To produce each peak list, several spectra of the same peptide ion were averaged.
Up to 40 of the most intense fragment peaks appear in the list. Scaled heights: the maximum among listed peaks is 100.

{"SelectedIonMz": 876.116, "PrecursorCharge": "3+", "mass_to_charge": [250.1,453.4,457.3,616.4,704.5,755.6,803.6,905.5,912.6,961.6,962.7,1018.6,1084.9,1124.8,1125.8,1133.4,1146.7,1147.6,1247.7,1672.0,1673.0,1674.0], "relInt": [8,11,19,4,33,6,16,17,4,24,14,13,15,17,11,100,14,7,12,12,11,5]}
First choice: TFIPPFDHPDVITGQGTVGMEIVR
Confidence: 0.90
Not ruled out: none
PTMs: none | Elemental formula: C119H184N30O35S | Calculated monoisotopic mass: 2625.3261 Da | Explained intensity: 66% | Cleavages seen: 8 of 23
Annotated peaks: [(704.5, "y6"), (803.6, "y7"), (912.6, "b17^2"), (961.6, "y9"), (1084.9, "y20^2"), (1133.4, "y21^2"), (1146.7, "y11"), (1147.6, "y11 isotope"), (1247.7, "y12"), (1672.0, "y16"), (1673.0, "y16 isotope")]

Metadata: Taxon: Zea mays. Fragmentation used: HCD. Fragments were measured at unit resolution, so match them within 0.5 m/z.